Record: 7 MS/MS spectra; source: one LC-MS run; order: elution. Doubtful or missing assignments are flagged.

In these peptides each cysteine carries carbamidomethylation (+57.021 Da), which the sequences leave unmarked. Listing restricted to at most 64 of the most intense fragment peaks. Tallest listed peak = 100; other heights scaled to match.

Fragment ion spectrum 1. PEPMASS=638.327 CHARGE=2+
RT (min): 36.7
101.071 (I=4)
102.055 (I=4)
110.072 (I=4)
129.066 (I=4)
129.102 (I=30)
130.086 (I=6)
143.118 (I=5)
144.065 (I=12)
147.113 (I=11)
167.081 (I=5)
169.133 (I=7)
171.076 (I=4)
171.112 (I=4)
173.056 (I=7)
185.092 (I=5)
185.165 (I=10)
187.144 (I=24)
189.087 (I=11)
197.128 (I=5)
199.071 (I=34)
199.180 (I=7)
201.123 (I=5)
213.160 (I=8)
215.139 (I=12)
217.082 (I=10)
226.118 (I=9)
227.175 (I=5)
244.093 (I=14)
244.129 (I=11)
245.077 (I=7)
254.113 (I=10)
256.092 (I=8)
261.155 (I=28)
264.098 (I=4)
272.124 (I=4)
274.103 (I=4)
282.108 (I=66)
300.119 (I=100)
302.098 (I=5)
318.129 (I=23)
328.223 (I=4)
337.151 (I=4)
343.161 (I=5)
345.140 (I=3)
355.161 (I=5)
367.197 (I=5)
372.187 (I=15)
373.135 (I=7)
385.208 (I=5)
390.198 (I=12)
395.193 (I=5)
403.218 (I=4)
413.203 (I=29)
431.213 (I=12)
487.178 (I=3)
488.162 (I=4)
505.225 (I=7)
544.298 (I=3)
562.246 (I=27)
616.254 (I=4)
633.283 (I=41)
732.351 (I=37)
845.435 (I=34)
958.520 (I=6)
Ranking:
1) DTTIIVAGDENK: 0.99
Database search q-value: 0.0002
Fragment ions: 147.113 is y1, 261.155 is y2, 390.198 is y3, 505.225 is y4, 562.246 is y5, 633.283 is y6, 732.351 is y7, 845.435 is y8, 958.520 is y9, 217.082 is b2, 318.129 is b3, 431.213 is b4, 544.298 is b5, 129.102 is y1-H2O, 130.086 is y1-NH3, 244.129 is y2-NH3, 372.187 is y3-H2O, 616.254 is y6-NH3, 199.071 is b2-H2O, 300.119 is b3-H2O, 413.203 is b4-H2O, 189.087 is a2, 403.218 is a4, 101.071 is int(AG-CO), 129.066 is int(AG), 143.118 is int(VA-CO), 171.112 is int(VA), 173.056 is int(GD), 185.165 is int(IV-CO), 187.144 is int(TI-CO), 197.128 is int(TI-H2O), 199.180 is int(II-CO), 213.160 is int(IV), 215.139 is int(TI), 227.175 is int(II), 244.093 is int(EN), 245.077 is int(DE), 302.098 is int(GDE), 328.223 is int(TII), 343.161 is int(VAGD), 373.135 is int(AGDE), 102.055 is E immonium

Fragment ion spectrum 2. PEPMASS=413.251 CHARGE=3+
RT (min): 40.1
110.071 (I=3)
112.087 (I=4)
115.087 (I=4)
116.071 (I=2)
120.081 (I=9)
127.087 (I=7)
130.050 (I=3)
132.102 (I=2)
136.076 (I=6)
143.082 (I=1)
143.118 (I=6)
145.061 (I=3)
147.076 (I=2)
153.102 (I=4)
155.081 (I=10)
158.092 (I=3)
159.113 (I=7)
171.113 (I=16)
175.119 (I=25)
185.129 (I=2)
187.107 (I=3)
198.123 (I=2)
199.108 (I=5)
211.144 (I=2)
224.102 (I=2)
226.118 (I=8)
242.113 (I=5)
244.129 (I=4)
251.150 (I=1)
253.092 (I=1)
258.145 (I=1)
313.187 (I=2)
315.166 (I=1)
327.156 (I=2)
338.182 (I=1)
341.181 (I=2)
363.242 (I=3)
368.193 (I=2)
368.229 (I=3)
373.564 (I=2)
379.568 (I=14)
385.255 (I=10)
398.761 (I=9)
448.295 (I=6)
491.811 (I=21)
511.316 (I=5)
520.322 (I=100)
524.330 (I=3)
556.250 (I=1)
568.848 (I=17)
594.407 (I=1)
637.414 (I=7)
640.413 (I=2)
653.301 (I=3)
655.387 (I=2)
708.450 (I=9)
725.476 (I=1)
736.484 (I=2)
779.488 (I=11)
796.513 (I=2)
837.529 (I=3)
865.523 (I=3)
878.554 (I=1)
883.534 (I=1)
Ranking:
1) TPGSVAALRPLR: 0.99
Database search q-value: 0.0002
Fragment ions: 175.119 is y1, 385.255 is y3, 725.476 is y6, 363.242 is y6++, 796.513 is y7, 398.761 is y7++, 448.295 is y8++, 491.811 is y9++, 520.322 is y10++, 568.848 is y11++, 379.568 is y11+++, 199.108 is b2, 158.092 is y1-NH3, 368.229 is y3-NH3, 524.330 is y4-NH3, 637.414 is y5-NH3, 708.450 is y6-NH3, 779.488 is y7-NH3, 878.554 is y8-NH3, 511.316 is y10-H2O++, 171.113 is a2, 115.087 is int(AA-CO), 127.087 is int(PG-CO), 143.082 is int(AA), 145.061 is int(GS), 155.081 is int(PG), 159.113 is int(SV-CO), 185.129 is int(AL), 187.107 is int(SV), 211.144 is int(PL), 224.102 is int(PGS-H2O), 226.118 is int(GSV-H2O), 242.113 is int(PGS), 244.129 is int(GSV), 258.145 is int(SVA), 315.166 is int(GSVA), 341.181 is int(PGSV), 112.087 is R-NH3 immonium

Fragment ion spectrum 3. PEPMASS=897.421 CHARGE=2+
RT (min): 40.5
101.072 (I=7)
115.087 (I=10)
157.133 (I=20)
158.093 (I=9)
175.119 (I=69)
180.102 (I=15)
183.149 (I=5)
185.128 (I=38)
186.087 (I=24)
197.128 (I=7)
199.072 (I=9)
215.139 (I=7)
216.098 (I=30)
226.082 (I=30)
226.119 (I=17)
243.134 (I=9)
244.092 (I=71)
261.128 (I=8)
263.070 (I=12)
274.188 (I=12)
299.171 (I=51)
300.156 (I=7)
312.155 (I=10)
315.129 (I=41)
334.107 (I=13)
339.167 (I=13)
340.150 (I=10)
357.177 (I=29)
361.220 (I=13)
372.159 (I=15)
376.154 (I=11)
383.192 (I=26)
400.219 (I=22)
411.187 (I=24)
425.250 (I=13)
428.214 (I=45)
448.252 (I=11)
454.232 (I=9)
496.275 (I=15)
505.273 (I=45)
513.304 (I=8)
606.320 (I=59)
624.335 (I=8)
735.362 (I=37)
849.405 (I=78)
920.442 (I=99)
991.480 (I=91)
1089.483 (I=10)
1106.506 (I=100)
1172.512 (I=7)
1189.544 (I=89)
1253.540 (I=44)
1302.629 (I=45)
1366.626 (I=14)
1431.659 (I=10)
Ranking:
1) LANELM(+15.99)DAANETGSSVR: 0.99
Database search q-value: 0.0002
Fragment ions: 175.119 is y1, 274.188 is y2, 361.220 is y3, 448.252 is y4, 505.273 is y5, 606.320 is y6, 735.362 is y7, 849.405 is y8, 920.442 is y9, 991.480 is y10, 1106.506 is y11, 1253.540 is y12, 1366.626 is y13, 185.128 is b2, 299.171 is b3, 428.214 is b4, 158.093 is y1-NH3, 1089.483 is y11-NH3, 1189.544 is y12-CH4SO, 1302.629 is y13-CH4SO, 411.187 is b4-NH3, 624.335 is b6-CH4SO, 157.133 is a2, 400.219 is a4, 186.087 is int(AN), 215.139 is int(EL-CO), 216.098 is int(NE-CO), 226.082 is int(NE-H2O), 243.134 is int(EL), 244.092 is int(NE), 261.128 is int(LM(+15.99)), 263.070 is int(M(+15.99)D), 315.129 is int(ANE), 334.107 is int(M(+15.99)DA), 339.167 is int(NEL-H2O), 357.177 is int(NEL), 376.154 is int(LM(+15.99)D)

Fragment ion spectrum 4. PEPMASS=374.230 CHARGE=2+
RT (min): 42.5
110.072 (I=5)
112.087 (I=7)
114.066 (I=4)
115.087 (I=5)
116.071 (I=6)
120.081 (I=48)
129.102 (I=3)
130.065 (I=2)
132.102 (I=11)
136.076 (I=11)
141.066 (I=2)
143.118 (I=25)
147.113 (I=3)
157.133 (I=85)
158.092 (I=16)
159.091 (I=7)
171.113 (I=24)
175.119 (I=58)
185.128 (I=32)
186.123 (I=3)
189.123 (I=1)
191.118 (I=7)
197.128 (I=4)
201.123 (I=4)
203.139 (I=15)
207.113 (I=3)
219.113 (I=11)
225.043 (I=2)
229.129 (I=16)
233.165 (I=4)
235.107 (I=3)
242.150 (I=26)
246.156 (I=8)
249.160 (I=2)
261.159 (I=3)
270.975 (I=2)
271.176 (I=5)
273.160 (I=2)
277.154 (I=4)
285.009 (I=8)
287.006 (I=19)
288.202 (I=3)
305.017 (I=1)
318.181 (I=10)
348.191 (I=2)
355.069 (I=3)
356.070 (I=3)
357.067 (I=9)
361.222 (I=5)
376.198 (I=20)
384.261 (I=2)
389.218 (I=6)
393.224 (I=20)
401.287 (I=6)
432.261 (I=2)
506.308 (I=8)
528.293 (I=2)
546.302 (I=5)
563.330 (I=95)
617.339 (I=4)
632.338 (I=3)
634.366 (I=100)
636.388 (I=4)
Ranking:
1) IAGLFAR: 0.99
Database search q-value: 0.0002
Fragment ions: 175.119 is y1, 246.156 is y2, 393.224 is y3, 506.308 is y4, 563.330 is y5, 634.366 is y6, 185.128 is b2, 242.150 is b3, 158.092 is y1-NH3, 229.129 is y2-NH3, 376.198 is y3-NH3, 546.302 is y5-NH3, 617.339 is y6-NH3, 157.133 is a2, 143.118 is int(GL-CO), 171.113 is int(GL), 191.118 is int(FA-CO), 219.113 is int(FA), 233.165 is int(LF-CO), 261.159 is int(LF), 318.181 is int(GLF), 389.218 is int(AGLF), 112.087 is R-NH3 immonium, 120.081 is F immonium

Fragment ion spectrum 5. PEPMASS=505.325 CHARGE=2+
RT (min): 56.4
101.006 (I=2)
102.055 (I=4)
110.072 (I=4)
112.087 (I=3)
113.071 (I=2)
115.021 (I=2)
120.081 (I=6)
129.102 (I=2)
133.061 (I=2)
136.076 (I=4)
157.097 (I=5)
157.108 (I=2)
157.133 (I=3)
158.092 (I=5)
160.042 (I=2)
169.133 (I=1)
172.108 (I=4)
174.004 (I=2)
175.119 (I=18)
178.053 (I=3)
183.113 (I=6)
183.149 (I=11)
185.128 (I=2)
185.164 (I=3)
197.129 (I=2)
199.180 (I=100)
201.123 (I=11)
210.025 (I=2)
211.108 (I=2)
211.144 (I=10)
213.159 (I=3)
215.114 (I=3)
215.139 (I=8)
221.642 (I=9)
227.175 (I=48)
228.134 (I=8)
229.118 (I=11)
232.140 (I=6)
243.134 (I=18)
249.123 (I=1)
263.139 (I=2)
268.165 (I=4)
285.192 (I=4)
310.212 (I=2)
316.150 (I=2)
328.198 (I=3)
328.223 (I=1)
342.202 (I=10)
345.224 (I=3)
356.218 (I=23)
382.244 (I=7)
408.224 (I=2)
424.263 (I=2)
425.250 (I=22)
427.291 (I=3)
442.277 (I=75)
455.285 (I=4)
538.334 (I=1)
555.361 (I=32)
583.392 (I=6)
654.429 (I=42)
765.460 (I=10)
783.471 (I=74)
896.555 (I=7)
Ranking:
1) LLEVIPLGR: 0.99
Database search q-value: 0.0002
Fragment ions: 175.119 is y1, 232.140 is y2, 345.224 is y3, 442.277 is y4, 221.642 is y4++, 555.361 is y5, 654.429 is y6, 783.471 is y7, 896.555 is y8, 227.175 is b2, 356.218 is b3, 455.285 is b4, 157.108 is y1-H2O, 158.092 is y1-NH3, 215.114 is y2-NH3, 328.198 is y3-NH3, 425.250 is y4-NH3, 538.334 is y5-NH3, 765.460 is y7-H2O, 199.180 is a2, 328.223 is a3, 427.291 is a4, 183.149 is int(IP-CO), 185.164 is int(VI-CO), 201.123 is int(EV-CO), 211.108 is int(EV-H2O), 211.144 is int(IP), 213.159 is int(VI), 215.139 is int(LE-CO), 229.118 is int(EV), 243.134 is int(LE), 268.165 is int(PLG), 310.212 is int(VIP), 342.202 is int(LEV), 102.055 is E immonium, 112.087 is R-NH3 immonium

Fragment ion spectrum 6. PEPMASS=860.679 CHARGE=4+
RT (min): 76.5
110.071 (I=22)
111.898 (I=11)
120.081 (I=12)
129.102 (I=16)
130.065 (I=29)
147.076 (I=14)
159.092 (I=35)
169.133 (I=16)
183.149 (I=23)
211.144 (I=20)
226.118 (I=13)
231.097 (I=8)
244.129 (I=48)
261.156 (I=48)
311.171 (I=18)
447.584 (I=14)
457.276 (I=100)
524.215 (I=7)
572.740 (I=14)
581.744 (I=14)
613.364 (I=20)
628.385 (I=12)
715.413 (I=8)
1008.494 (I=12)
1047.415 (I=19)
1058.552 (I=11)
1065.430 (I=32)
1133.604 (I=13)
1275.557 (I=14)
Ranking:
1) KADGTSSTDDSPIVTEEDIAHIVASWTGVPVNK: 0.60
Fragment ions: 261.156 is y2, 457.276 is y4, 613.364 is y6, 1058.552 is y10, 1065.430 is b11, 581.744 is b12++, 1275.557 is b13, 129.102 is y1-H2O, 244.129 is y2-NH3, 1047.415 is b11-H2O, 524.215 is b11-H2O++, 572.740 is b12-H2O++, 183.149 is int(PI-CO), 211.144 is int(PI), 231.097 is int(TE), 311.171 is int(PVN), 110.071 is H immonium, 159.092 is W immonium

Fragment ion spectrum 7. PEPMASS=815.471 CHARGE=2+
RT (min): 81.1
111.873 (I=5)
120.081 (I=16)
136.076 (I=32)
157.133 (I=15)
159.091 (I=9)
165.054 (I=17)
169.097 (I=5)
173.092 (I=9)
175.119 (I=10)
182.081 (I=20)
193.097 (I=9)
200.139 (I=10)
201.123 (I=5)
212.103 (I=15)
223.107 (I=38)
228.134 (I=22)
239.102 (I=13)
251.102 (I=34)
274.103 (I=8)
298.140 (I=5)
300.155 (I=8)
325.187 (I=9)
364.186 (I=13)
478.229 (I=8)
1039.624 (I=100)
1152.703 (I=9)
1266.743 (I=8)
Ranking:
1) SYLNIPNIIAAALTR: 0.90
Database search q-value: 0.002
Fragment ions: 175.119 is y1, 1039.624 is y10, 1152.703 is y11, 1266.743 is y12, 251.102 is b2, 364.186 is b3, 478.229 is b4, 223.107 is a2, 200.139 is int(LN-CO), 212.103 is int(PN), 228.134 is int(LN), 325.187 is int(NIP), 136.076 is Y immonium

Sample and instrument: Sample origin: Synechococcus elongatus PCC 7942 = FACHB-805. The study examines how thylakoid membranes and photosynthetic complexes are formed in the cyanobacterium Synechococcus elongatus PCC 7942. Thylakoid biogenesis was modulated by light: cultures were grown 14 days under growth light or high light, then the high-light culture was moved to low light for 5 days. Thylakoid membrane proteomes were compared across these stages by label-free quantification. The sample: strain: PCC 7942; material: isolated thylakoid membranes; genotype: wild type; medium: BG11; treatment: growth light (40 µmol photons m-2 s-1); time: 14 days. Proteolysis was carried out with trypsin. Tandem mass spectra were obtained on Q Exactive.